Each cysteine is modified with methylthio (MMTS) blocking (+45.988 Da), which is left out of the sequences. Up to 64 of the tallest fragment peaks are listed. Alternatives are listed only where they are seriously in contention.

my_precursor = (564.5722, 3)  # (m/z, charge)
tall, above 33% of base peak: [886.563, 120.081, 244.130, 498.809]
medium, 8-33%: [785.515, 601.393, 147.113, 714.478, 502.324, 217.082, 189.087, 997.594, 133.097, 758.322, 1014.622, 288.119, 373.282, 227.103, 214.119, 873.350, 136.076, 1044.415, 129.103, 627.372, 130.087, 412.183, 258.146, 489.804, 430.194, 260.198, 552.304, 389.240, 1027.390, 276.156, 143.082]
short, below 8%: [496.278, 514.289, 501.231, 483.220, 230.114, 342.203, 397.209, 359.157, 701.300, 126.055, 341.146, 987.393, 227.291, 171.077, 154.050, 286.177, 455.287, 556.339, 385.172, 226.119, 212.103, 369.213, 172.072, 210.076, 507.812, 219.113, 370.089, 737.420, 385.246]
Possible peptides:
- SEAAAAFGNDGCYLEK: 99%
Calculated mass: 1690.6967 Da
Error: -1.1 ppm
Share of listed intensity explained: 39%
Cleavages seen: 14 of 15
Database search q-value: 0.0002
Peak identities: immonium F 120.081; y1-H2O 129.103; y1-NH3 130.087; immonium Y 136.076; y1 147.113; a2 189.087; internal AAA 214.119; b2 217.082; y2-H2O 258.146; y2 276.156; b3 288.119; b4-H2O 341.146; b4 359.157; internal GCY 370.089; y3 389.240; b5-H2O 412.183; b5 430.194; b6-H2O 483.220; b6 501.231; y4 552.304; y5 701.300; y6 758.322; y7 873.350; y8 987.393; y9-NH3 1027.390; y9 1044.415

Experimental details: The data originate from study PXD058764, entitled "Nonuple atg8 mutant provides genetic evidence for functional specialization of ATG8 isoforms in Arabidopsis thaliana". The sample comes from Arabidopsis thaliana. Proteins were cut into peptides with trypsin. Setup: Orbitrap Exploris 480, HCD.